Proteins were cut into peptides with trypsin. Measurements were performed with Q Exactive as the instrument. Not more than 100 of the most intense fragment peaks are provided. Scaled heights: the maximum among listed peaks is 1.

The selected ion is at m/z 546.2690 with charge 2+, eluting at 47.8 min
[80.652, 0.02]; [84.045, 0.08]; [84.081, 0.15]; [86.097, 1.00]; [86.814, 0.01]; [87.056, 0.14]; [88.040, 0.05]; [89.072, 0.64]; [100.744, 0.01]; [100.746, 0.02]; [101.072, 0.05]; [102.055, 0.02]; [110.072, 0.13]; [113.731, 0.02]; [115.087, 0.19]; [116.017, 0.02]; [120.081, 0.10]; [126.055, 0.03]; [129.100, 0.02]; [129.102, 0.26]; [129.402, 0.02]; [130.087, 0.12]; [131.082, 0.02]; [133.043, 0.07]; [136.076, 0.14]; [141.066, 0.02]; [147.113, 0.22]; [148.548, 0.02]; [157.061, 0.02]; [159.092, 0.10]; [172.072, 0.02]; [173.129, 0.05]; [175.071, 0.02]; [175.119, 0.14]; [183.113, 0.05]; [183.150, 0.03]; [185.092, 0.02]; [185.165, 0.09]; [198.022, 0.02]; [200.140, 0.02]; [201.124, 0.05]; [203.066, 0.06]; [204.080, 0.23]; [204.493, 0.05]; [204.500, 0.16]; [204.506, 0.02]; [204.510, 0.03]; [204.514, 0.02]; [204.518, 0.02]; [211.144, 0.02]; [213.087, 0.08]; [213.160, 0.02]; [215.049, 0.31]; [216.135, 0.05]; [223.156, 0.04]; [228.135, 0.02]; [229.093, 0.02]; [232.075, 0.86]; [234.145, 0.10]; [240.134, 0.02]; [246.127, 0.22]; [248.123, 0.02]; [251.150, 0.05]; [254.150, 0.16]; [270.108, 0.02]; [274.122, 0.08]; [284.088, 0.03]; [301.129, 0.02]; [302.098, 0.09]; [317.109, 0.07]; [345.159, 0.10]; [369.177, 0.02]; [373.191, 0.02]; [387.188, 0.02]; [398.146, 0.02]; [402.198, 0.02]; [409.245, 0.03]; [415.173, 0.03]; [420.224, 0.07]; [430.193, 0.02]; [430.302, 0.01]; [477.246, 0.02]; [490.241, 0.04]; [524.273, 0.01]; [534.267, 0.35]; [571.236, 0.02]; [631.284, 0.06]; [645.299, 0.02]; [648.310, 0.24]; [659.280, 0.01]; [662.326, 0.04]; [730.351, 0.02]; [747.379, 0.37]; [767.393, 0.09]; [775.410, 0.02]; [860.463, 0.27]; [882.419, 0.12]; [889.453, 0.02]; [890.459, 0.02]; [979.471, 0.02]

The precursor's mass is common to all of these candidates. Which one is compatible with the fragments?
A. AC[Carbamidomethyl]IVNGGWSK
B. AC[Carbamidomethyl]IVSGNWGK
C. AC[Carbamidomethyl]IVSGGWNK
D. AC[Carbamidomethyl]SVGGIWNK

Candidate A: AC[Carbamidomethyl]IVNGGWSK. b and y ion matches: 10 for A, 6 for B, 7 for C and 4 for D.

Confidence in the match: confident, 99%
What each peak is: 84.081 immonium K-NH3; 86.097 immonium L/I; 87.056 immonium N; 129.102 y(1)-H2O; 130.087 y(1)-NH3; 133.043 immonium C(cam); 147.113 y(1); 159.092 immonium W; 172.072 internal-NG; 185.165 internal-IV-CO; 204.080 a(2); 213.160 internal-IV; 216.135 y(2)-H2O; 229.093 internal-NGG; 232.075 b(2); 234.145 y(2); 246.127 internal-C[Carbamidomethyl]I-CO; 274.122 internal-C[Carbamidomethyl]I; 301.129 internal-GGW; 345.159 b(3); 373.191 internal-C[Carbamidomethyl]IV; 415.173 internal-NGGW; 420.224 y(3); 477.246 y(4); 534.267 y(5); 631.284 y(6)-NH3; 648.310 y(6); 730.351 y(7)-NH3; 747.379 y(7); 860.463 y(8)
Apparently also in the isolation window: LPDGSVDYVK [z=2] - 211.144 b(2); 409.245 y(3); 524.273 y(4); 767.393 y(7); 882.419 y(8); 979.471 y(9)